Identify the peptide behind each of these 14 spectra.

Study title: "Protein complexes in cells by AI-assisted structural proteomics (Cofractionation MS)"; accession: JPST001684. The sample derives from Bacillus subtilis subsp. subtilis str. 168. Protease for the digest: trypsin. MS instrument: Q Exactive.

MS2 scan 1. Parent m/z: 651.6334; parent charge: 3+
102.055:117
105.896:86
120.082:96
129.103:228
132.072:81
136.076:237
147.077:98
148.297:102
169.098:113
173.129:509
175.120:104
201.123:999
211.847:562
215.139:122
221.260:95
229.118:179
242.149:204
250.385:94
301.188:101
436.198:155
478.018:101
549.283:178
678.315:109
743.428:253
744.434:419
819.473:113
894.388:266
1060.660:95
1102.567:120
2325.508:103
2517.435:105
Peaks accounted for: {"immonium E": 102.055, "y1": 175.120, "a2": 201.123, "b2": 229.118, "y3": 436.198, "y4": 549.283, "y5": 678.315, "y7": 894.388}
Candidates:
#1 DIGGQSTTAEVTDEIC[+71.0371]SR: 0.90
Taxon: Bacillus subtilis
Neutral mass: 1951.878 Da

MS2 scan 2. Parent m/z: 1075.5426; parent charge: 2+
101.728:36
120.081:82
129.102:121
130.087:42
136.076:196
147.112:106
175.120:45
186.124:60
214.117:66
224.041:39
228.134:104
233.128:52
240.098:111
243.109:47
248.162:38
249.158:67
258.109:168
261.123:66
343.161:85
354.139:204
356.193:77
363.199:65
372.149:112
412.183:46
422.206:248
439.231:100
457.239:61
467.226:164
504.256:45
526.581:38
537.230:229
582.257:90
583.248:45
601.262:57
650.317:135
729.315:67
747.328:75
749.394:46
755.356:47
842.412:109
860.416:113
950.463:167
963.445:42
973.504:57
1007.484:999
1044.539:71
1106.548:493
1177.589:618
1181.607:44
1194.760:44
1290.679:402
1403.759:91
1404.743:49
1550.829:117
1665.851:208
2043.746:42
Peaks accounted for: {"immonium F": 120.081, "y1-18": 129.102, "y1-17": 130.087, "y1": 147.112, "int(VGG)": 214.117, "int(NI)": 228.134, "b2-18": 240.098, "int(QN)": 243.109, "y2": 248.162, "b2": 258.109, "int(NID)": 343.161, "b3-18": 354.139, "int(QNI)": 356.193, "b3": 372.149, "y3": 422.206, "b4-18": 467.226, "y4": 537.230, "b5-18": 582.257, "y5": 650.317, "b6-18": 729.315, "b6": 747.328, "y6": 749.394, "b7-18": 842.412, "b7": 860.416, "y9": 950.463, "b8": 973.504, "y10": 1007.484, "b9": 1044.539, "y11": 1106.548, "y12": 1177.589, "y13": 1290.679, "y14": 1403.759, "y15": 1550.829, "y16": 1665.851}
Candidates:
#1 EQNIDFLLAVGGGSVIDC[+71.0371]TK: 0.90
Taxon: Bacillus subtilis
Neutral mass: 2149.071 Da

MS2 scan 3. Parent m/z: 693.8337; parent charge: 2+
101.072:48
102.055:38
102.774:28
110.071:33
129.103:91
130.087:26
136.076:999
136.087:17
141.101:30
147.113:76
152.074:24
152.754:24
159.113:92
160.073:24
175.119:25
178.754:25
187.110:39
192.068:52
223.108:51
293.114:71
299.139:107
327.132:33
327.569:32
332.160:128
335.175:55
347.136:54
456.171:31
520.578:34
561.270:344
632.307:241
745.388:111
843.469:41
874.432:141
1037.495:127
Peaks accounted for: {"immonium E": 102.055, "y1-18": 129.103, "y1-17": 130.087, "immonium Y": 136.076, "y1": 147.113, "a2": 159.113, "b2": 187.110, "int(YE)": 293.114, "int(YY-28)": 299.139, "int(YY)": 327.132, "b3-18": 332.160, "y3": 335.175, "y5": 561.270, "y6": 632.307, "y7": 745.388, "y8": 874.432, "y9": 1037.495}
Candidates:
#1 VSYYEIAPEGMK: 0.99
Mods: none
Taxon: Bacillus subtilis
Neutral mass: 1385.653 Da

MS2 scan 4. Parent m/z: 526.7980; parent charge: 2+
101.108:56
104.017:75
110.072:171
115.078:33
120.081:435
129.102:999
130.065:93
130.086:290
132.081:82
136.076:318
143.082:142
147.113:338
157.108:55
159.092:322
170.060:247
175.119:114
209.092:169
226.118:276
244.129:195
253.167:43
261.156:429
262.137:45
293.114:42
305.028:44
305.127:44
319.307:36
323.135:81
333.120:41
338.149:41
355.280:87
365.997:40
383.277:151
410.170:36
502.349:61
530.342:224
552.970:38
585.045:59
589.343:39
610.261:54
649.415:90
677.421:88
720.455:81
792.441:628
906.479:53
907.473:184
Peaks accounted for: {"immonium K": 101.108, "immonium F": 120.081, "y1-18": 129.102, "y1-17": 130.086, "y1": 147.113, "y2-17": 244.129, "b2-17": 253.167, "y2": 261.156, "a3": 355.280, "b3": 383.277, "int(FFD)": 410.170, "a4": 502.349, "b4": 530.342, "a5": 649.415, "b5": 677.421, "b6": 792.441, "b7": 906.479}
Candidates:
#1 RIIFFDNK: 0.99
Mods: none
Taxon: Bacillus subtilis
Neutral mass: 1051.581 Da

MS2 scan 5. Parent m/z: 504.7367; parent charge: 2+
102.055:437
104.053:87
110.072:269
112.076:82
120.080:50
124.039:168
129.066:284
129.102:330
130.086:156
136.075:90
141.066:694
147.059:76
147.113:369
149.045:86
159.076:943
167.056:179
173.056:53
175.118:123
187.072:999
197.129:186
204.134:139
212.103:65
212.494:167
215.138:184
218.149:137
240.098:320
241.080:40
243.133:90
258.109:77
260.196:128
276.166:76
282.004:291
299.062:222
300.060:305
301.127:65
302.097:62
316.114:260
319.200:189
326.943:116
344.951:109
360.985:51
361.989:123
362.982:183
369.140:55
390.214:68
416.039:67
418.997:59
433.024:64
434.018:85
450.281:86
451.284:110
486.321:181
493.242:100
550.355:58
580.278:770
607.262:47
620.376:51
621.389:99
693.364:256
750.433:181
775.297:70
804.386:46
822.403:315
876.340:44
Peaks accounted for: {"immonium E": 102.055, "y1-18": 129.102, "y1-17": 130.086, "y1": 147.113, "a2": 159.076, "b2": 187.072, "y2": 218.149, "b3": 316.114, "y3": 319.200, "y4": 493.242, "y5": 580.278, "y6": 693.364, "y7-18": 804.386, "y7": 822.403}
Candidates:
#1 GEEISC[+71.0371]TAK: 0.90
Taxon: Bacillus subtilis
Neutral mass: 1007.459 Da

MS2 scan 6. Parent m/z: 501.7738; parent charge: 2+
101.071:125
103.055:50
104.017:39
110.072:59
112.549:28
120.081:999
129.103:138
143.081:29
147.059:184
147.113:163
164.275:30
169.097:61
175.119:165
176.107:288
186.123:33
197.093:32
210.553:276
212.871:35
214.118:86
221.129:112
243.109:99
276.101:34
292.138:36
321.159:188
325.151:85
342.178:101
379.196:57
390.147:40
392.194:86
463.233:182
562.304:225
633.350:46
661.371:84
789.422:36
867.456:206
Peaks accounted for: {"immonium Q": 101.071, "y1-18": 129.103, "y1": 147.113, "a2": 186.123, "b2-17": 197.093, "b2": 214.118, "y2": 321.159, "b3-17": 325.151, "b3": 342.178, "y3": 392.194, "y4": 463.233, "y5": 562.304, "y6": 661.371, "y7": 789.422}
Candidates:
#1 VNQVVAAC[+71.0371]K: 0.90
Taxon: Bacillus subtilis
Neutral mass: 1001.533 Da

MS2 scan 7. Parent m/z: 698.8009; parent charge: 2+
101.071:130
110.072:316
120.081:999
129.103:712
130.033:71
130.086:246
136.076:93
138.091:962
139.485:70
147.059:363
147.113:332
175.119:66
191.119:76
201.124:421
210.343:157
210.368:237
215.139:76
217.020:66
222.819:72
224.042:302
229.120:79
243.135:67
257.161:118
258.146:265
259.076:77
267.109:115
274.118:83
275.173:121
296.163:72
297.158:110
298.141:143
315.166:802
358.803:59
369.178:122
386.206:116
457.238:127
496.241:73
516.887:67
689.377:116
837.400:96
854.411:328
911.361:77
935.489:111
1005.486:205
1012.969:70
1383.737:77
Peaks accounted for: {"immonium Q": 101.071, "immonium H": 110.072, "immonium F": 120.081, "y1-18": 129.103, "y1-17": 130.086, "y1": 147.113, "y2-18": 257.161, "y2-17": 258.146, "b2-18": 259.076, "y2": 275.173, "y9^2+": 496.241, "y8-17": 837.400, "y8": 854.411, "b9-64": 911.361}
Candidates:
#1 EM(ox)EHGGFGNFQK: 0.90
Mods: oxidation on M2
Taxon: Bacillus subtilis
Neutral mass: 1395.587 Da

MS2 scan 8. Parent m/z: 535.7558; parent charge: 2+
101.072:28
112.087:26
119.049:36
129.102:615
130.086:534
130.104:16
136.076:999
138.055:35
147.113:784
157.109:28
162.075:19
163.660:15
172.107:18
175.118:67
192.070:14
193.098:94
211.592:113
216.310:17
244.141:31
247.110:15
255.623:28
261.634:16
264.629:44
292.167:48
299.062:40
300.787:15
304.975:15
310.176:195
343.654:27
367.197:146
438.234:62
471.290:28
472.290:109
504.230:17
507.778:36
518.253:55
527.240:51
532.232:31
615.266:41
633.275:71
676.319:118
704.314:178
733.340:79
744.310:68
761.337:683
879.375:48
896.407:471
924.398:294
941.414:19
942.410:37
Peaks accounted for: {"immonium R-17": 112.087, "y1-18": 129.102, "y1-17": 130.086, "y1-18 iso1": 130.104, "immonium Y": 136.076, "y1": 147.113, "b2": 244.141, "y5-17^2+": 261.634, "y2-18": 292.167, "y2": 310.176, "b6-18^2+": 343.654, "y3": 367.197, "y4": 438.234, "a4": 504.230, "precursor-17^2+": 527.240, "b4": 532.232, "b5-18": 615.266, "b5": 633.275, "a6": 676.319, "b6": 704.314, "a7": 733.340, "b7-17": 744.310, "b7": 761.337, "a8": 896.407, "b8": 924.398}
Candidates:
#1 RSNC[+71.0371]TAGYK: 0.90
Taxon: Bacillus subtilis
Neutral mass: 1069.497 Da

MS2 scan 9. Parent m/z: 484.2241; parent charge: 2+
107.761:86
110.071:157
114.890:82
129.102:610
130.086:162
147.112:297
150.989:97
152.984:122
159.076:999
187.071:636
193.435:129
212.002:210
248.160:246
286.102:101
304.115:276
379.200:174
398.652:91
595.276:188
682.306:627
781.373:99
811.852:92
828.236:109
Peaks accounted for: {"y1-18": 129.102, "y1-17": 130.086, "y1": 147.112, "a2": 159.076, "b2": 187.071, "y2": 248.160, "int(SSE-18)": 286.102, "int(SSE)": 304.115, "y3": 379.200, "y5": 595.276, "y6": 682.306, "y7": 781.373}
Candidates:
#1 DAVSSEMTK: 0.99
Mods: none
Taxon: Bacillus subtilis
Neutral mass: 966.434 Da

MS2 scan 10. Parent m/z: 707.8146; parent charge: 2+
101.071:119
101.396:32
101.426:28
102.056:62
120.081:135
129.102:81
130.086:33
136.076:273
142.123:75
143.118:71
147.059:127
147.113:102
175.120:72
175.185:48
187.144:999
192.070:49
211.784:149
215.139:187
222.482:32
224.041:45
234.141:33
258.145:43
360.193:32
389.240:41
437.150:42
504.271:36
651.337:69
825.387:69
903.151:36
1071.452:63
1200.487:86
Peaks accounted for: {"immonium E": 102.056, "immonium F": 120.081, "y1-18": 129.102, "y1-17": 130.086, "y1": 147.113, "a2": 187.144, "b2": 215.139, "y2-18": 258.145, "y3": 389.240, "int(C[+71.0371]FD)": 437.150, "y4": 504.271, "y5": 651.337, "y6": 825.387, "y8": 1071.452, "y9": 1200.487}
Candidates:
#1 TLEDMC[+71.0371]FDIEK: 0.90
Taxon: Bacillus subtilis
Neutral mass: 1413.615 Da

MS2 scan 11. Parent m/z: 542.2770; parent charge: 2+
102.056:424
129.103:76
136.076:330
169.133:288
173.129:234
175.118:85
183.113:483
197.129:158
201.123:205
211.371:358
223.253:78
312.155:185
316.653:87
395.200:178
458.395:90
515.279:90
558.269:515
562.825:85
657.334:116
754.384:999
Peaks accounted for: {"immonium E": 102.056, "immonium Y": 136.076, "int(PV-28)": 169.133, "a2": 173.129, "y1": 175.118, "b2-18": 183.113, "int(PV)": 197.129, "b2": 201.123, "b3-18": 312.155, "y3": 395.200, "y4": 558.269, "y5": 657.334, "y6": 754.384}
Candidates:
#1 LSEPVYYGR: 0.99
Mods: none
Taxon: Bacillus subtilis
Neutral mass: 1082.539 Da

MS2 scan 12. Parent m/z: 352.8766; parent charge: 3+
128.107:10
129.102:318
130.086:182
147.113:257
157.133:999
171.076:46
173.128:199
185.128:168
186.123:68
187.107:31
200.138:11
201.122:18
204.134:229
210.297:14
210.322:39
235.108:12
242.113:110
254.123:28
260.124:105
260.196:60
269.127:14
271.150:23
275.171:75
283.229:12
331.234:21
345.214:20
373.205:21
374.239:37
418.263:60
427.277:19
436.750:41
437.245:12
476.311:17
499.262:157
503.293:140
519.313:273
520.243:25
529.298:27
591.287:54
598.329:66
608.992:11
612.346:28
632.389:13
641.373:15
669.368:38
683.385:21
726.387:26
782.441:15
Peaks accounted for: {"y1-18": 129.102, "y1-17": 130.086, "y1": 147.113, "a2": 157.133, "b2": 185.128, "y2-18": 186.123, "y2-17": 187.107, "y2": 204.134, "int(NR)": 271.150, "y3": 275.171, "y4": 374.239, "y8^2+": 436.750, "int(NRLD)": 499.262, "b6": 683.385}
Candidates:
#1 ALNRLDVAGK: 0.99
Mods: none
Taxon: Bacillus subtilis
Neutral mass: 1055.608 Da

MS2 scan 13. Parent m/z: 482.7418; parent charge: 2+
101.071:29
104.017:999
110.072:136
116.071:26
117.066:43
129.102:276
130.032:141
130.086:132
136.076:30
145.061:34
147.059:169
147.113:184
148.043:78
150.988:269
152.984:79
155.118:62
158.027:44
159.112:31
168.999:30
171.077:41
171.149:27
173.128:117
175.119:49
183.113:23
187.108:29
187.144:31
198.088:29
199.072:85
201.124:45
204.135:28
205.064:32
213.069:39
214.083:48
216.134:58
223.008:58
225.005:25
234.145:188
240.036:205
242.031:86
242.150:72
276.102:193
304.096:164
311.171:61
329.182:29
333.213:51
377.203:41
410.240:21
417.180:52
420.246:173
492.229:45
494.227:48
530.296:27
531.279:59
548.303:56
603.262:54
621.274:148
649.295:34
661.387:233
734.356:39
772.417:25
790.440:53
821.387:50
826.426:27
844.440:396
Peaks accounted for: {"immonium Q": 101.071, "y1-18": 129.102, "y1-17": 130.086, "a1": 147.059, "y1": 147.113, "y2-18": 216.134, "y2": 234.145, "a2": 276.102, "b2": 304.096, "int(LQS-18)": 311.171, "int(LQS)": 329.182, "y3": 333.213, "b3": 417.180, "y4": 420.246, "y5-18": 530.296, "y5-17": 531.279, "y5": 548.303, "y6": 661.387, "y7-18": 772.417}
Candidates:
#1 C[+71.0371]ELQSVSK: 0.90
Taxon: Bacillus subtilis
Neutral mass: 963.469 Da

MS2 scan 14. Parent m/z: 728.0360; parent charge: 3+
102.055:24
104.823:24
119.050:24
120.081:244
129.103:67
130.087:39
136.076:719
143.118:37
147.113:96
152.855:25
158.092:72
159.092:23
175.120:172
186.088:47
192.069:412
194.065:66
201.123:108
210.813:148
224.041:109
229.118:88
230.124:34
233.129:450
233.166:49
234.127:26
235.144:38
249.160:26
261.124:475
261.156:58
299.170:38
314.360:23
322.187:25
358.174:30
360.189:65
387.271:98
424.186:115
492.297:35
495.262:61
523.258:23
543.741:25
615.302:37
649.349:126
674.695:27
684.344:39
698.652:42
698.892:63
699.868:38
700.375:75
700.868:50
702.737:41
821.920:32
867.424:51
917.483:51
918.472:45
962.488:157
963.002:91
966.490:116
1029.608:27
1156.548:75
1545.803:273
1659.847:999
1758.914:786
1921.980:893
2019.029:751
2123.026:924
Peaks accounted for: {"immonium E": 102.055, "immonium F": 120.081, "immonium Y": 136.076, "y1-17": 158.092, "y1": 175.120, "a2": 233.129, "b2": 261.124, "int(PYV)": 360.189, "y3": 387.271, "b3": 424.186, "a4": 495.262, "b4": 523.258, "y11^2+": 649.349, "y12^2+": 699.868, "y14-17^2+": 821.920, "y13": 1545.803, "y14": 1659.847, "y15": 1758.914, "y16": 1921.980, "y17": 2019.029}
Candidates:
#1 YPYVNFTPEREIGNDVLR: 0.99
Mods: none
Taxon: Bacillus subtilis
Neutral mass: 2181.086 Da